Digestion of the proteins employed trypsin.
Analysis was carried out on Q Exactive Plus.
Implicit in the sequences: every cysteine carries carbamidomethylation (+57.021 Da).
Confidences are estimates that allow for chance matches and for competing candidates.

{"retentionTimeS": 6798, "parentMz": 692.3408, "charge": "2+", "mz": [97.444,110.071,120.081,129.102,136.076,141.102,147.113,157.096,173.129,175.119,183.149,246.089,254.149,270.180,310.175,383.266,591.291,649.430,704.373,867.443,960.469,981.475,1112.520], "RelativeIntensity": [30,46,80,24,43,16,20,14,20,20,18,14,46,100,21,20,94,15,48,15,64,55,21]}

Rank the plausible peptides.
ATVMNYLPTSMR (firm)

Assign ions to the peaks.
{"y5": 591.291, "y8": 981.475, "y6": 704.373, "b3-H2O": 254.149, "imm. Y": 136.076, "y9": 1112.520, "y1": 175.119, "y7": 867.443, "internal-MN": 246.089}